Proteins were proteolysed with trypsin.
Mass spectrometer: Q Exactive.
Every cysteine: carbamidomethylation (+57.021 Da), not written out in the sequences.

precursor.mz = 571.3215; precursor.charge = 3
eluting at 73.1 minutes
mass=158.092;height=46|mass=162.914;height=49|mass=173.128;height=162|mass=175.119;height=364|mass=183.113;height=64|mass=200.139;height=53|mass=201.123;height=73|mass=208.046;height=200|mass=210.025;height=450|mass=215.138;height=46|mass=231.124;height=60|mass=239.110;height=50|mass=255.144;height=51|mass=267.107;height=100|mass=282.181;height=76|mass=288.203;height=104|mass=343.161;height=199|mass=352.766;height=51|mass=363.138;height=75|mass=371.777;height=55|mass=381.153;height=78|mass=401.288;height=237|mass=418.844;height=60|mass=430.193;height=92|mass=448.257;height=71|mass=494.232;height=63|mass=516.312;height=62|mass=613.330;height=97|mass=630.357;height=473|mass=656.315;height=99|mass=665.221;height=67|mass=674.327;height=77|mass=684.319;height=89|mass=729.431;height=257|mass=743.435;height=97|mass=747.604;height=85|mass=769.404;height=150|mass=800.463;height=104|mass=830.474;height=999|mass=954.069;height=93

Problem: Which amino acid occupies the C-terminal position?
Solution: Arginine, symbol R.

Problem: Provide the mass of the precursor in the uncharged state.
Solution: Applying (m/z − 1.00728) × 3 yields 1710.943 Da.

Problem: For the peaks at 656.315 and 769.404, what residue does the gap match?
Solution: Subtraction gives 113.089, which matches the residue mass of leucine or isoleucine (L/I) (113.084).

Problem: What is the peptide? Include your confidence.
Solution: FKHENIISINDIIR
Chance of being right: 0.99

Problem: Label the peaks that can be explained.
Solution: 158.092 y1-NH3, 173.128 internal IS-CO, 175.119 y1, 183.113 internal IS-H2O, 201.123 internal IS, 267.107 internal HE, 288.203 y2, 343.161 internal IND, 363.138 internal HEN-H2O, 381.153 internal HEN, 401.288 y3, 430.193 internal SIND, 494.232 internal HENI, 516.312 y4, 613.330 y5-NH3, 630.357 y5, 656.315 b5, 743.435 y6, 769.404 b6, 830.474 y7

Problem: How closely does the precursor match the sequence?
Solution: The error is +0.6 ppm, given a calculated m/z of 571.3212.

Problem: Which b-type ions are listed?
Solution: b5 and b6.

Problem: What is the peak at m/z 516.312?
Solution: m/z 516.312: y4, the last 4 residues (DIIR), charge 1+.